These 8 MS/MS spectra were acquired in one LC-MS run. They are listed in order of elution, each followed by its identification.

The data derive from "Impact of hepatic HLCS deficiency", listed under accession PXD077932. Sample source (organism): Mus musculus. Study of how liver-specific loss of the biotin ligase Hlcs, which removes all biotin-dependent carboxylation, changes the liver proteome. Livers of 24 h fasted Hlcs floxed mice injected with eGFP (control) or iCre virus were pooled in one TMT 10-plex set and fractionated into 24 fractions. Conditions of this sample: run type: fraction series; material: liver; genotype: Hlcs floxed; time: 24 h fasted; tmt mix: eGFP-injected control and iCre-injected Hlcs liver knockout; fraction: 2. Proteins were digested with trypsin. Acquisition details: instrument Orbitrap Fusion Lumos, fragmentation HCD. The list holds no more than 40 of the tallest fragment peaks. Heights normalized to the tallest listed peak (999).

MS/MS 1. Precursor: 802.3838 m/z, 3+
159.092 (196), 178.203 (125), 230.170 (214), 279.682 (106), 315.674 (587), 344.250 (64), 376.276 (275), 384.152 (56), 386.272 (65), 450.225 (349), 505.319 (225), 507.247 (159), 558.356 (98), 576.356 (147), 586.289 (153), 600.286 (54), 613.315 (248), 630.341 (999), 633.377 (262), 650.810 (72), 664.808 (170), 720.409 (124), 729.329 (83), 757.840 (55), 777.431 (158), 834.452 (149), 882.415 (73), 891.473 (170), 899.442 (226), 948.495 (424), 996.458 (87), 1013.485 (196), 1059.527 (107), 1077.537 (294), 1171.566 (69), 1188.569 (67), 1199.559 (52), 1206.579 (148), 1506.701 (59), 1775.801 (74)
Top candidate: [TMT6plex]-REDPGDNWEEGGGGSGAEK[TMT6plex] [99%]
Modifications: a TMT 6/10/11-plex tag on the N-terminus and a TMT 6/10/11-plex tag on K19 | Calculated monoisotopic mass: 2404.1297 Da | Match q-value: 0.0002 | Protein's organism: Mus musculus
What each peak is:
* 159.09 = imm W
* 230.17 = tag ion
* 315.67 = b_3++
* 376.28 = y_1
* 384.15 = internal PGDN
* 386.27 = b_1
* 450.23 = b_6++
* 505.32 = y_2
* 507.25 = b_7++
* 576.36 = y_3
* 600.29 = b_8++
* 613.32 = b_3-NH3
* 630.34 = b_3
* 633.38 = y_4
* 664.81 = b_9++
* 720.41 = y_5
* 729.33 = b_10++
* 757.84 = b_11++
* 777.43 = y_6
* 834.45 = y_7
* 882.42 = b_6-NH3
* 891.47 = y_8
* 899.44 = b_6
* 948.50 = y_9
* 996.46 = b_7-NH3
* 1013.49 = b_7
* 1059.53 = y_10-H2O
* 1077.54 = y_10
* 1171.57 = a_8
* 1188.57 = y_11-H2O
* 1199.56 = b_8
* 1206.58 = y_11
* 1506.70 = y_13
* 1775.80 = y_16

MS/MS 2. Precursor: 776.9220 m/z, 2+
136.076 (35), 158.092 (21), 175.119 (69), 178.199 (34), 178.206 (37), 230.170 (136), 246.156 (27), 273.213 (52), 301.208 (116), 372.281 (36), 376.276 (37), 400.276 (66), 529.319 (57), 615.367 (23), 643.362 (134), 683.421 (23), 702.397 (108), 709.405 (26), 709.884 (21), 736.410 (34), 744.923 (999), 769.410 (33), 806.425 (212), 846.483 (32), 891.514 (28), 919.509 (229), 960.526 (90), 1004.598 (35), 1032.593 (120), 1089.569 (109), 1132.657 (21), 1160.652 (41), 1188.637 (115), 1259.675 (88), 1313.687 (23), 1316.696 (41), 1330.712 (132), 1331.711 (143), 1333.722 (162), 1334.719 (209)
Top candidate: [TMT6plex]-AVENYLIQM[Oxidation]AR [99%]
Modifications: a TMT 6/10/11-plex tag on the N-terminus and oxidation on M9 | Calculated monoisotopic mass: 1551.8282 Da | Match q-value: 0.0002 | Protein's organism: Mus musculus
What each peak is:
* 136.08 = imm Y
* 158.09 = y_1-NH3
* 175.12 = y_1
* 230.17 = tag ion
* 246.16 = y_2
* 273.21 = a_1
* 301.21 = b_1
* 372.28 = a_2
* 400.28 = b_2
* 529.32 = b_3
* 615.37 = a_4
* 643.36 = b_4
* 683.42 = y_6-CH4SO
* 744.92 = parent-CH4SO++
* 806.43 = b_5
* 846.48 = y_7-CH4SO
* 891.51 = a_6
* 919.51 = b_6
* 960.53 = y_8-CH4SO
* 1004.60 = a_7
* 1032.59 = b_7
* 1089.57 = y_9-CH4SO
* 1132.66 = a_8
* 1160.65 = b_8
* 1188.64 = y_10-CH4SO

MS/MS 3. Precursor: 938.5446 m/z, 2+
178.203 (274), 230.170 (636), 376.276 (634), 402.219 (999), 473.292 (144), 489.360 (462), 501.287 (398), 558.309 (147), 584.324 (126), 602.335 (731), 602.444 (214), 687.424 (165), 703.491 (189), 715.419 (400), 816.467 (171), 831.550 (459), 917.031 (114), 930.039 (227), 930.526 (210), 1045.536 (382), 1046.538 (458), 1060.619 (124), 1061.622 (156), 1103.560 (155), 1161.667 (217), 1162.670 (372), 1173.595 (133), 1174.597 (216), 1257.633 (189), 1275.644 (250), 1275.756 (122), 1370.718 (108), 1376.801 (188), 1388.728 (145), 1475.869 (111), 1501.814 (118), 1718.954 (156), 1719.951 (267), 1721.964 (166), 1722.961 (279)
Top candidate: [TMT6plex]-GDVTITNDGATILK[TMT6plex] [99%]
Modifications: a TMT 6/10/11-plex tag on the N-terminus and a TMT 6/10/11-plex tag on K14 | Calculated monoisotopic mass: 1875.0719 Da | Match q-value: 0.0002
What each peak is:
* 230.17 = tag ion
* 376.28 = y_1
* 402.22 = b_2
* 473.29 = a_3
* 489.36 = y_2
* 501.29 = b_3
* 584.32 = b_4-H2O
* 602.34 = b_4
* 602.44 = y_3
* 687.42 = a_5
* 703.49 = y_4
* 715.42 = b_5
* 816.47 = b_6
* 831.55 = y_6
* 1045.54 = b_8
* 1046.54 = b_8 isotope
* 1060.62 = y_8
* 1061.62 = y_8 isotope
* 1161.67 = y_9
* 1173.60 = b_10

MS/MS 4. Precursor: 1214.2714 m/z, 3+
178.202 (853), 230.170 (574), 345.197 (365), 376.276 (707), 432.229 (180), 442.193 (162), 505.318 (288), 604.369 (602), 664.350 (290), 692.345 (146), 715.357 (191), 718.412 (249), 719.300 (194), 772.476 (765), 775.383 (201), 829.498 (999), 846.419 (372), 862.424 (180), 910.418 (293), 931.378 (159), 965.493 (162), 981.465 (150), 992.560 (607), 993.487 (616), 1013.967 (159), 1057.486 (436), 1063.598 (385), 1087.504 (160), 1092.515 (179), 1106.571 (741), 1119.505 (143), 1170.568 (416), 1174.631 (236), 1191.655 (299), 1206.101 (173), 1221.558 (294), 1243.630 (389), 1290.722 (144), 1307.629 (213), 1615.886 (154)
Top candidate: [TMT6plex]-DSPYM[Oxidation]AFIHPATGDYNPDLVQAYGPGLEK[TMT6plex] [99%]
Modifications: a TMT 6/10/11-plex tag on the N-terminus, oxidation on M5 and a TMT 6/10/11-plex tag on K29 | Calculated monoisotopic mass: 3639.7961 Da | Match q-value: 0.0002 | Protein's organism: Mus musculus
What each peak is:
* 230.17 = tag ion
* 345.20 = b_1
* 376.28 = y_1
* 432.23 = b_2
* 442.19 = internal PATGD
* 505.32 = y_2
* 664.35 = a_4
* 692.35 = b_4
* 772.48 = y_5
* 775.38 = b_5-CH4SO
* 829.50 = y_6
* 846.42 = b_6-CH4SO
* 910.42 = b_6
* 992.56 = y_7
* 993.49 = b_7-CH4SO
* 1057.49 = b_7
* 1063.60 = y_8
* 1106.57 = b_8-CH4SO
* 1119.51 = b_18++
* 1170.57 = b_8
* 1174.63 = y_9-NH3
* 1191.66 = y_9
* 1243.63 = b_9-CH4SO
* 1290.72 = y_10
* 1307.63 = b_9
* 1615.89 = y_13

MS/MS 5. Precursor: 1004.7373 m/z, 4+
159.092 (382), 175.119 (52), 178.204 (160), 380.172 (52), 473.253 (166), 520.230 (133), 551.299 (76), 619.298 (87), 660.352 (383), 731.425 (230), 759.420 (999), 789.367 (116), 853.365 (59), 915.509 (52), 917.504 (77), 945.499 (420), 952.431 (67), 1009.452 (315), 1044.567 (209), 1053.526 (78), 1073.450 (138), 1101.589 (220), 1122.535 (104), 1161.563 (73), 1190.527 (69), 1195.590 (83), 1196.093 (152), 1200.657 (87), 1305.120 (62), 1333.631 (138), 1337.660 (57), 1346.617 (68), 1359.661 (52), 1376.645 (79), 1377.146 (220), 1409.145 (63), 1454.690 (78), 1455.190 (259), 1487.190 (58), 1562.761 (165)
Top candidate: [TMT6plex]-GTNTGVWVGVSGSEASEALSRDPETLLGYSM[Oxidation]VGC[Carbamidomethyl]QR [90%]
Modifications: a TMT 6/10/11-plex tag on the N-terminus, oxidation on M31 and carbamidomethylation on C34 | Calculated monoisotopic mass: 4014.9254 Da | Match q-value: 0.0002 | Protein's organism: Mus musculus
What each peak is:
* 159.09 = imm W
* 175.12 = y_1
* 520.23 = y_4
* 619.30 = y_5
* 660.35 = b_5
* 731.43 = a_6
* 759.42 = b_6
* 789.37 = y_7-CH4SO
* 853.37 = y_7
* 917.50 = a_7
* 945.50 = b_7
* 952.43 = y_8-CH4SO
* 1009.45 = y_9-CH4SO
* 1044.57 = b_8
* 1073.45 = y_9
* 1101.59 = b_9
* 1122.54 = y_10-CH4SO
* 1195.59 = b_22++
* 1196.09 = b_22++ isotope
* 1200.66 = b_10
* 1562.76 = y_14-CH4SO

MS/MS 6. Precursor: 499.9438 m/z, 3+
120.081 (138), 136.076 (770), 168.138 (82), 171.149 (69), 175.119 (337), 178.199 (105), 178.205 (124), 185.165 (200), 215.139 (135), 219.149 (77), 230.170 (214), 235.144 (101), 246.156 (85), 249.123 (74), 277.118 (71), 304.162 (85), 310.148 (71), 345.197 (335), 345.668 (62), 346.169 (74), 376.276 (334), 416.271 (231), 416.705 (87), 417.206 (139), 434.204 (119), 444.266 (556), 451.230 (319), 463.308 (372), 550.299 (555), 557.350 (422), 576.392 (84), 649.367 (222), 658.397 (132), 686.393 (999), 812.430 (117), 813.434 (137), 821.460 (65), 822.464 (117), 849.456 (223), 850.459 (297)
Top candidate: [TMT6plex]-DVLEYVVFER [99%]
Modifications: a TMT 6/10/11-plex tag on the N-terminus | Calculated monoisotopic mass: 1496.8078 Da | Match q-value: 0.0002 | Protein's organism: Mus musculus
What each peak is:
* 120.08 = imm F
* 136.08 = imm Y
* 175.12 = y_1
* 230.17 = tag ion
* 249.12 = internal FE-CO
* 277.12 = internal FE
* 304.16 = y_2
* 345.20 = b_1
* 416.27 = a_2
* 434.20 = y_3-NH3
* 444.27 = b_2
* 451.23 = y_3
* 550.30 = y_4
* 557.35 = b_3
* 649.37 = y_5
* 658.40 = a_4
* 686.39 = b_4
* 812.43 = y_6
* 821.46 = a_5
* 849.46 = b_5

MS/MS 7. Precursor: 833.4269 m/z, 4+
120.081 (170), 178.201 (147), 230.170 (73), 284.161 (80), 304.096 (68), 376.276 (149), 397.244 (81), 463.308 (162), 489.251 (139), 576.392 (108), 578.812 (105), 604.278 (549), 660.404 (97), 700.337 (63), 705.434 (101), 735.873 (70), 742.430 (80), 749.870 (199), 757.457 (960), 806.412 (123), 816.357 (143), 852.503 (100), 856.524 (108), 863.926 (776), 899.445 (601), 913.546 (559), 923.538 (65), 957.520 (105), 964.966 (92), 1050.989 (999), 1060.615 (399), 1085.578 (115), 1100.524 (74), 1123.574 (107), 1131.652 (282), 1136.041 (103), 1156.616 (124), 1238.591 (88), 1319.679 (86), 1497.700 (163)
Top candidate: [TMT6plex]-GSDDPDQIREGVLDAMGDVAFGVPSVIVSR [99%]
Modifications: a TMT 6/10/11-plex tag on the N-terminus | Calculated monoisotopic mass: 3329.6765 Da | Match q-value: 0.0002 | Protein's organism: Mus musculus
What each peak is:
* 120.08 = imm F
* 230.17 = tag ion
* 284.16 = internal VPS
* 304.10 = internal MGD
* 397.24 = internal PSVI
* 489.25 = b_3
* 604.28 = b_4
* 660.40 = y_6
* 700.34 = b_11++
* 749.87 = b_12++
* 757.46 = y_7
* 806.41 = b_13++
* 816.36 = b_6
* 856.52 = y_8
* 863.93 = b_14++
* 899.45 = b_15++
* 913.55 = y_9
* 957.52 = y_19-H2O++
* 964.97 = b_16++
* 1050.99 = b_18++
* 1060.62 = y_10
* 1100.52 = b_19++
* 1131.65 = y_11
* 1136.04 = b_20++
Probably co-isolated: [TMT6plex]-GIVDQSQQAYQEAFEISK[TMT6plex] [z=3] - y_1 376.28, y_2 463.31, y_3 576.39, y_4 705.43, b_5 742.43, y_5 852.50, y_6 923.54, b_8 1085.58, b_9 1156.62, b_10 1319.68

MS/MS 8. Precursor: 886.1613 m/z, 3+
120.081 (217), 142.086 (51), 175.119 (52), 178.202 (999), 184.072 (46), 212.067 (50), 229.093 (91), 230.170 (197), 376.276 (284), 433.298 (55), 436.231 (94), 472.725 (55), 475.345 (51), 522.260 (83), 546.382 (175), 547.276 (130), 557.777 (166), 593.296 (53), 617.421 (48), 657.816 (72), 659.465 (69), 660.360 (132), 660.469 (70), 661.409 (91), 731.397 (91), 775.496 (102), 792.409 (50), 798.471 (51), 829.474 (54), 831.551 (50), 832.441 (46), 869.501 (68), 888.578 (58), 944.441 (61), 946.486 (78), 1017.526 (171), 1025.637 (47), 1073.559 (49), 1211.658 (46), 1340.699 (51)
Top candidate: [TMT6plex]-EETPEEVAAEVLAEVITAAVK[TMT6plex] [90%]
Modifications: a TMT 6/10/11-plex tag on the N-terminus and a TMT 6/10/11-plex tag on K21 | Calculated monoisotopic mass: 2655.4624 Da | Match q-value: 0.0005 | Protein's organism: Mus musculus
What each peak is:
* 230.17 = tag ion
* 376.28 = y_1
* 475.35 = y_2
* 546.38 = y_3
* 617.42 = y_4
* 831.55 = y_6
* 944.44 = b_6